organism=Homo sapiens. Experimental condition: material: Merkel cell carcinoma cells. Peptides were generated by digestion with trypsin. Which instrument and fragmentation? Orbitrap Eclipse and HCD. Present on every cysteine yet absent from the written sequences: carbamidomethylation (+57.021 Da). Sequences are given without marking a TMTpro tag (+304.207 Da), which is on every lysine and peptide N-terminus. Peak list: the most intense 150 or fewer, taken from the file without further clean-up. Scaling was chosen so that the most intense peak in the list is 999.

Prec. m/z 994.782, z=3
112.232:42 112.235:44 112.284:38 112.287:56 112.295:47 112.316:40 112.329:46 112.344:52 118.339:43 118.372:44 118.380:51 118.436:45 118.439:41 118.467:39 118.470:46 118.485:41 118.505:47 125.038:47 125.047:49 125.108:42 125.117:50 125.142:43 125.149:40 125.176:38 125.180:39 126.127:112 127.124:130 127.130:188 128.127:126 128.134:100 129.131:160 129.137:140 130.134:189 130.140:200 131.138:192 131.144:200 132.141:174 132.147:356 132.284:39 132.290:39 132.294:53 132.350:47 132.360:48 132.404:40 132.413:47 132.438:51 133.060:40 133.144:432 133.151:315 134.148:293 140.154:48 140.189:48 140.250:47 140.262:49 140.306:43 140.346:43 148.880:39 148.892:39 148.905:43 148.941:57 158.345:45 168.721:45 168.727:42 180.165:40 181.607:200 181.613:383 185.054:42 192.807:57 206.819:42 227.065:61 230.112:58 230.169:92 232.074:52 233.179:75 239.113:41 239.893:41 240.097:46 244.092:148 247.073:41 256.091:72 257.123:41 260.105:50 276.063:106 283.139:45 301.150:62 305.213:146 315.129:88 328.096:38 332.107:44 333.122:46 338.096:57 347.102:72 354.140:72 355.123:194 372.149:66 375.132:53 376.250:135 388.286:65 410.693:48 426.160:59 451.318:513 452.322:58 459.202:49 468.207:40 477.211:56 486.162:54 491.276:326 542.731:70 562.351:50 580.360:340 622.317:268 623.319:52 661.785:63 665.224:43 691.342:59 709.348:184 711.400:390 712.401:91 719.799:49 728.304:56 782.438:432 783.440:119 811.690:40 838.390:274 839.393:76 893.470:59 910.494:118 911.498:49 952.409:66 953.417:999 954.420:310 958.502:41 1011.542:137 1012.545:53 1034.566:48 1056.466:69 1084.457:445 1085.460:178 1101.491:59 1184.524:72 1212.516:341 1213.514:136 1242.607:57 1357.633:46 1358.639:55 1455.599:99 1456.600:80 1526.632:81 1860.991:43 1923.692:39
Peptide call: ADMSEDMQQDAVDCATQAMEK, almost certain
Molecular formula: C107[13C]14H198N28[15N]4O46S4
Monoisotopic mass: 2981.3372 Da
Bonds covered: 18 of 20
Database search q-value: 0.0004
Source protein: Dynein light chain 2, cytoplasmic (DYNLL2, Q96FJ2)
Residues: 11-31
Species: Homo sapiens
Precursor neutral mass: 2981.324 Da
Cleavage: one end was not made by the enzyme
Assignments: reporter at 126.127, reporter at 127.124, reporter at 127.130, reporter at 128.127, reporter at 128.134, reporter at 129.131, reporter at 129.137, reporter at 130.134, reporter at 130.140, reporter at 131.138, reporter at 131.144, reporter at 132.141, reporter at 132.147, reporter at 133.144, reporter at 133.151, reporter at 134.148, int(TQ) at 230.112, int(CA) at 232.074, int(QD) at 244.092, int(DM) at 247.073, int(QQ) at 257.123, int(MQ) at 260.105, int(DC) at 276.063, int(ATQ-H2O) at 283.139, int(ATQ) at 301.150, cleaved tag at 305.213, int(QDA) at 315.129, int(SED) at 332.107, int(CAT) at 333.122, int(DCA) at 347.102, int(QQD) at 372.149, int(DMQ) at 375.132, b1 at 376.250, y1 at 451.318, y1 isotope at 452.322, b2 at 491.276, y2-H2O at 562.351, y2 at 580.360, b3 at 622.317, b3 isotope at 623.319, b4-H2O at 691.342, b4 at 709.348, y3 at 711.400, y3 isotope at 712.401, y4 at 782.438, y4 isotope at 783.440, b5 at 838.390, b5 isotope at 839.393, y5-NH3 at 893.470, y5 at 910.494, y5 isotope at 911.498, b6 at 953.417, b6 isotope at 954.420, y6 at 1011.542, y6 isotope at 1012.545, a7 at 1056.466, b7 at 1084.457, b7 isotope at 1085.460, a8 at 1184.524, b8 at 1212.516, b8 isotope at 1213.514, y8 at 1242.607, y9 at 1357.633, y9 isotope at 1358.639, b10 at 1455.599, b10 isotope at 1456.600, b11 at 1526.632